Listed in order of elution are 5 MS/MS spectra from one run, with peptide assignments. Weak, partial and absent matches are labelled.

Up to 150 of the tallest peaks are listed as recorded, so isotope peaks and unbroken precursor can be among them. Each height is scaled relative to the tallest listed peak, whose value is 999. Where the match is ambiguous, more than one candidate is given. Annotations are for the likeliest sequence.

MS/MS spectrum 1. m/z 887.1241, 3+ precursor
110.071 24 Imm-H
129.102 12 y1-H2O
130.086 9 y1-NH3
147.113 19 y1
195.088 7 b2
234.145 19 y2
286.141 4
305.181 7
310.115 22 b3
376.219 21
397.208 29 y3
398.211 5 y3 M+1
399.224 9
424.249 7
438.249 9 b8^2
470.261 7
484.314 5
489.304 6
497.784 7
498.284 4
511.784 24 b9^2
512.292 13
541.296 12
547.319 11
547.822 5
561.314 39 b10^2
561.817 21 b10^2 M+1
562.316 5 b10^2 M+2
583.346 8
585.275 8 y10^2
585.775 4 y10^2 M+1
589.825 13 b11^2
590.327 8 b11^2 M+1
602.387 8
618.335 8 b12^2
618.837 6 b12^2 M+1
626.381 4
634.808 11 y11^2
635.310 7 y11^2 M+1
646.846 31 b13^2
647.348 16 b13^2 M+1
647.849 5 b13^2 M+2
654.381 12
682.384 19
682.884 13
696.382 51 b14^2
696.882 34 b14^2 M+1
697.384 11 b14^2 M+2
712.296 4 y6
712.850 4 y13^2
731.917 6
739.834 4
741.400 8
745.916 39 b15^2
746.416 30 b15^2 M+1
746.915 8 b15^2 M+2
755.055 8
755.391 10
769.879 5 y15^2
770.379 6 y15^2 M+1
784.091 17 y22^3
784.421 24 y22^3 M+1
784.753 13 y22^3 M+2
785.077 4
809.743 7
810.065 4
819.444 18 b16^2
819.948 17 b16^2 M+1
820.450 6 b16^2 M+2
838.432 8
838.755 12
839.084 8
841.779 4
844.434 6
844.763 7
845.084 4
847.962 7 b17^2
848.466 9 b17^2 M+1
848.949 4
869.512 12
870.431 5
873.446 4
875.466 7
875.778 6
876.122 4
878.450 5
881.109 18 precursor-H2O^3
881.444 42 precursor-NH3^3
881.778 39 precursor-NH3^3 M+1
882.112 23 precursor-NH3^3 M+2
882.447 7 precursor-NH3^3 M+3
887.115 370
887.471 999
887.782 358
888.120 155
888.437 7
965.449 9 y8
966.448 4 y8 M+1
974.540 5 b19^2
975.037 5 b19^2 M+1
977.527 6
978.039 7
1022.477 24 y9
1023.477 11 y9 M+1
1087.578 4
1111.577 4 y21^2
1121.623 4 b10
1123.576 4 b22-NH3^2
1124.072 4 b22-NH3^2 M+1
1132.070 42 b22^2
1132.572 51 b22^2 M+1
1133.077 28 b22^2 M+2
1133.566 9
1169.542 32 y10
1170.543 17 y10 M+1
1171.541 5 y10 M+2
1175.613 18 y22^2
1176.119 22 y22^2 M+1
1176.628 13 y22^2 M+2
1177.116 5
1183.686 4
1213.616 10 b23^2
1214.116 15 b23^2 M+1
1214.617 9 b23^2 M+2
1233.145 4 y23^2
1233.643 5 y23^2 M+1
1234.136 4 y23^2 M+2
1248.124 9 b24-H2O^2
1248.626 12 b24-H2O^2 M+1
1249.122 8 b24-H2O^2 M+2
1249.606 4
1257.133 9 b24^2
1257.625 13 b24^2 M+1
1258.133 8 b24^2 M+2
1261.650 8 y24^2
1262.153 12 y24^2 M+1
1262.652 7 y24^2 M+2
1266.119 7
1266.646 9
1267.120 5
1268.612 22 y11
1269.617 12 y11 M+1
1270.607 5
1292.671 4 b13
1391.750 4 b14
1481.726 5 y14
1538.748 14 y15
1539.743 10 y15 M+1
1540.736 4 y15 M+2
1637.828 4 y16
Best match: HGDKRAPIFVGGGVVFGPRPCDYSK, probability 0.99
Chemical formula: C120H183N35O32S

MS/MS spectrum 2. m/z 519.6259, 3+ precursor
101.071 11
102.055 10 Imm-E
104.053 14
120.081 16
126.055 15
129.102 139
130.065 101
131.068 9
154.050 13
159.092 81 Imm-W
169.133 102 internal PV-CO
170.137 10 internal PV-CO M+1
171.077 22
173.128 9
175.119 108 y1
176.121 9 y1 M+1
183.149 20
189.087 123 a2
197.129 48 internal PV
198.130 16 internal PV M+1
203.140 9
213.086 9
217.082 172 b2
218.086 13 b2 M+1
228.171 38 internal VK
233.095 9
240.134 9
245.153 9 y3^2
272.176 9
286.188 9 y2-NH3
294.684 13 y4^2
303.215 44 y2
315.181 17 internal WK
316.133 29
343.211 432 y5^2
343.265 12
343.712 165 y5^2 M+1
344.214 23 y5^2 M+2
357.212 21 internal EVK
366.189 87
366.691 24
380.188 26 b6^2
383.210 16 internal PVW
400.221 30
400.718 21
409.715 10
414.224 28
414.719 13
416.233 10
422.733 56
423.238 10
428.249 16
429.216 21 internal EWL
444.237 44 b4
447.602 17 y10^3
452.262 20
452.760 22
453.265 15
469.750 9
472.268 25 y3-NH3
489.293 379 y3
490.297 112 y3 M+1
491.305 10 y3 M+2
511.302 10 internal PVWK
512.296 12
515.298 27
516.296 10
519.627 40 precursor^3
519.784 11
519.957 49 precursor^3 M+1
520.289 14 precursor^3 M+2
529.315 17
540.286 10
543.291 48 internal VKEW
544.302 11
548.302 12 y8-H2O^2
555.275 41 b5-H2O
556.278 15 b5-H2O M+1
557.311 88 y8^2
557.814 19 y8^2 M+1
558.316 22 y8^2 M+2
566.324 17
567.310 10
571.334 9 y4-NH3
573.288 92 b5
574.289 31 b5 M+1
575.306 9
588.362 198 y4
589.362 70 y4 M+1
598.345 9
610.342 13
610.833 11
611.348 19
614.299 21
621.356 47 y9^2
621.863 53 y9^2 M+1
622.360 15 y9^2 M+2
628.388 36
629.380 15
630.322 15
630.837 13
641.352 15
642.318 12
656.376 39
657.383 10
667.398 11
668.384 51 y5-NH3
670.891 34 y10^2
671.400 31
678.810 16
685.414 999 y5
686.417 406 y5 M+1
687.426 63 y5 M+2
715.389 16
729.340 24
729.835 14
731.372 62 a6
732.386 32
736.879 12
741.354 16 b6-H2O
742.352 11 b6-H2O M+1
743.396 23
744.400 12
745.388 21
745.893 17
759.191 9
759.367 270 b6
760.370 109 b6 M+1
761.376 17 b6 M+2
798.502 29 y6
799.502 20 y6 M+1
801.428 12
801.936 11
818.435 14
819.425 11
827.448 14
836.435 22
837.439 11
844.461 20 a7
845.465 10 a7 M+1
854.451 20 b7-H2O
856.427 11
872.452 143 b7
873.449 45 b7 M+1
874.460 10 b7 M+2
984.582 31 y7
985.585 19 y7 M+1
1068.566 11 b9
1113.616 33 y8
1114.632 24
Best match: SEVKEWLPVWKR, probability 0.99
Chemical formula: C74H113N19O18

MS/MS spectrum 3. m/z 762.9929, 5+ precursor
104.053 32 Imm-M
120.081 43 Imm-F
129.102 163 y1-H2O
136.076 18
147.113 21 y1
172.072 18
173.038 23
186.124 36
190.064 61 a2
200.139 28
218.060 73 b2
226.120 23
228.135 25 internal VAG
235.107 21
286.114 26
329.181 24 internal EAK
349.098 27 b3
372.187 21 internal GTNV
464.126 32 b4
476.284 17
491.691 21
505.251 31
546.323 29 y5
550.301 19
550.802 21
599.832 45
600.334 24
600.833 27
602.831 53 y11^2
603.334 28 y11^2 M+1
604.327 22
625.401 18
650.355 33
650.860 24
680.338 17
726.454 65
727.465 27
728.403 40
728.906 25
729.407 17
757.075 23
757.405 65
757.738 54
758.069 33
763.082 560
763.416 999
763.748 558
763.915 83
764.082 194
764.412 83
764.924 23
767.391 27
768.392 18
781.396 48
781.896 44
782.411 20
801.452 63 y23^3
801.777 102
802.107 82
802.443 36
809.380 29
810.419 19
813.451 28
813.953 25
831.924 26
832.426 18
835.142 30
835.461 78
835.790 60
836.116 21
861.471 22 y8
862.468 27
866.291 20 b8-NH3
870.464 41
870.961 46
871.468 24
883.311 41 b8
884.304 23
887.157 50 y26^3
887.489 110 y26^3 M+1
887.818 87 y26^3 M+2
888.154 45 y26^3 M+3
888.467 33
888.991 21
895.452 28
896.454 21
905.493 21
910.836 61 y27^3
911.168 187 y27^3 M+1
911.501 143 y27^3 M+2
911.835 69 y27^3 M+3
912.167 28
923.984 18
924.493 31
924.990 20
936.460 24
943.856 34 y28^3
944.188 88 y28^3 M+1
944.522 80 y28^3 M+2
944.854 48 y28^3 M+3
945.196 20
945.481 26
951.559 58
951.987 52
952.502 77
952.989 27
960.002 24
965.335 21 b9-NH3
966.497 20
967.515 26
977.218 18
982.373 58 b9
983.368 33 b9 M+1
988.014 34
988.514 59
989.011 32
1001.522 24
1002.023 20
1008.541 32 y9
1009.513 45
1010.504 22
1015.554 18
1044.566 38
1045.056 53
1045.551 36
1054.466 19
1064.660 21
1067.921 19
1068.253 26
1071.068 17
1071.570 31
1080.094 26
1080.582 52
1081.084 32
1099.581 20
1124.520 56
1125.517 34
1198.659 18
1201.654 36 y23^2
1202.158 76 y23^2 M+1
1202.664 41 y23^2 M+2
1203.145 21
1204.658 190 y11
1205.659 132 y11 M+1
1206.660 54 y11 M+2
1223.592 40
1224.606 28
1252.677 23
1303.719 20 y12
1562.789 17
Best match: NCMDFGTNVVAGVTPGKGGQLFEGKVPVFDTVAEAKK, probability 0.90
Chemical formula: C169H268N44O52S2
Probably co-isolated: KALGAALTPQIVDSLEDRFDK, 3+, precursor 763.09. Ions: b2 200.139, b7 625.401, y5 680.338, b8 726.454, y6 809.380, b10 951.559, y9 1124.520, y10 1223.592

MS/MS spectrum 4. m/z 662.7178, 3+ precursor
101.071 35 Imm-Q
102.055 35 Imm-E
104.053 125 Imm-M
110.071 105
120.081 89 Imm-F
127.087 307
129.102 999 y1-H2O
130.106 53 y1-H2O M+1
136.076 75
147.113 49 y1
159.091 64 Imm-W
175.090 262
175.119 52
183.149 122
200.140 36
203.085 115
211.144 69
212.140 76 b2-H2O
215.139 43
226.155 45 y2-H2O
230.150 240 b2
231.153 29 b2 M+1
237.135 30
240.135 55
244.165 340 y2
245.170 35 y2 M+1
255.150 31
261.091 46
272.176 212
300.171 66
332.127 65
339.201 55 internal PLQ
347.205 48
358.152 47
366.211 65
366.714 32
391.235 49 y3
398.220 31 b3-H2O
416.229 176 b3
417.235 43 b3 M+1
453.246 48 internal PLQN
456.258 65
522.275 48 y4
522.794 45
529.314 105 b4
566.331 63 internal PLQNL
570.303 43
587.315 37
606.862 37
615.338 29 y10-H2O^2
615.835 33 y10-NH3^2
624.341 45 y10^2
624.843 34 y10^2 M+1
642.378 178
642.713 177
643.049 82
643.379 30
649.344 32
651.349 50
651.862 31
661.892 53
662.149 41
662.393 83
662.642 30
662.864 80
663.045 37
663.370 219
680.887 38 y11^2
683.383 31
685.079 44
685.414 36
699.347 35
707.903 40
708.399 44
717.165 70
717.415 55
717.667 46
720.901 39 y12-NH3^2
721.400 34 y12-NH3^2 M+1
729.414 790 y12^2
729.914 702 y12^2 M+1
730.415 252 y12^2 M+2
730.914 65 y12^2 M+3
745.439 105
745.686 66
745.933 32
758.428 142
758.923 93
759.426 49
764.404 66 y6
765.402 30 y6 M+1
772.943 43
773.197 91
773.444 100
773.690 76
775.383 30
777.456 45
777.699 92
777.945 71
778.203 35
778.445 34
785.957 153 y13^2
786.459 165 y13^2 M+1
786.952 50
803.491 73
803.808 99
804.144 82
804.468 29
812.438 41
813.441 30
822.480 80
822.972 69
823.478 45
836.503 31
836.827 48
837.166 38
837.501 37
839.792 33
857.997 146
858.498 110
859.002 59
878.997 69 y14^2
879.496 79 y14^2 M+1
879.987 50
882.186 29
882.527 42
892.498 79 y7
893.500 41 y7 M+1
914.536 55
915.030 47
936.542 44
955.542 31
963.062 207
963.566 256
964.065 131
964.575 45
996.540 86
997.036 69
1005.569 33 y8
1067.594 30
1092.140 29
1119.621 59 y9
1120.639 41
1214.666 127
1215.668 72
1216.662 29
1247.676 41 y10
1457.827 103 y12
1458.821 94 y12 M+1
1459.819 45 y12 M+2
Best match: TKWIPLQNLKLEMFPK, probability 0.75; else TKWIPLQNIKLEMFPK, probability 0.20

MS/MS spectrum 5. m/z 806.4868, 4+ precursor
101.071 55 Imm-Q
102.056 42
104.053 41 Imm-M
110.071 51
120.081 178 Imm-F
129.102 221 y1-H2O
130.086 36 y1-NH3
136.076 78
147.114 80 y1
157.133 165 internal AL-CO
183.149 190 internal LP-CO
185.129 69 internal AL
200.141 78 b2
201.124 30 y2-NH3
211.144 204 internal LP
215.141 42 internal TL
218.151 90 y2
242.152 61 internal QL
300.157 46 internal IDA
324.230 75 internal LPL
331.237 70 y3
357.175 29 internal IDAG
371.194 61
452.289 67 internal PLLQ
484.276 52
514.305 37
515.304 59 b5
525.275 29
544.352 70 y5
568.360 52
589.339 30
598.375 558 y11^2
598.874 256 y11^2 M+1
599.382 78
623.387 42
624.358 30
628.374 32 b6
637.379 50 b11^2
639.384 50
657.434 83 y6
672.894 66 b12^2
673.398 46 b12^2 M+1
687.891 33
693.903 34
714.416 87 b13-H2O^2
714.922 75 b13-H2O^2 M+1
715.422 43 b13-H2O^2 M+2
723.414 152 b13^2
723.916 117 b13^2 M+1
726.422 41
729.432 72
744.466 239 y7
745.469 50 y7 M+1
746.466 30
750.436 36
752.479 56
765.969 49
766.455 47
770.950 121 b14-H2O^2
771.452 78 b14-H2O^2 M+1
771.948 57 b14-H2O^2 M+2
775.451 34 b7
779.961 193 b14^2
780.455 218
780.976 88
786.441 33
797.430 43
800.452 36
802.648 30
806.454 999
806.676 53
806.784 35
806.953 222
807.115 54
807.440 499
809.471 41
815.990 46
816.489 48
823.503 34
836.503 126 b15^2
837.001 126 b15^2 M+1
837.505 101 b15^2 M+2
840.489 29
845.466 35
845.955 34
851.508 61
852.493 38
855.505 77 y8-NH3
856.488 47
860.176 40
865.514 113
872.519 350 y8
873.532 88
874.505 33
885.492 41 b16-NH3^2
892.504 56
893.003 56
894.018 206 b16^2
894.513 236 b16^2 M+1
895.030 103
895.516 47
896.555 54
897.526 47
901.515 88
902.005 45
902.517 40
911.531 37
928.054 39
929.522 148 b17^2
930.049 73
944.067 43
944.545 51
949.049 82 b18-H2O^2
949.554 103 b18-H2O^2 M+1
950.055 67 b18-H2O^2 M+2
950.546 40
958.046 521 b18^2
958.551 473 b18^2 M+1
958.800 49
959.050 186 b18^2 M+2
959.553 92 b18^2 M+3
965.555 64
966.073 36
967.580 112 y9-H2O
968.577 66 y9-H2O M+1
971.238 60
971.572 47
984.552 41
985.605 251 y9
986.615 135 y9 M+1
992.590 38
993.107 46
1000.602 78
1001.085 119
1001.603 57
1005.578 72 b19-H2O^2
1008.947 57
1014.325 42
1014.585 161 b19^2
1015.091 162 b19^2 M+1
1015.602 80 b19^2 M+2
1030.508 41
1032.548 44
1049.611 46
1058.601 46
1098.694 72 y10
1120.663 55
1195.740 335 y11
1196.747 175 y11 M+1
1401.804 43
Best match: AKALMIFTRQLATLIDAGLPLLQSLNVLAK, probability 0.90
Chemical formula: C148H256N38O39S

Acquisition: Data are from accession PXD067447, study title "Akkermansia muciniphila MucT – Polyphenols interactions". The sample was obtained from Akkermansia muciniphila ATCC BAA-835. Digestion was done with trypsin. MS instrument: Orbitrap Exploris 480 | fragmentation: HCD.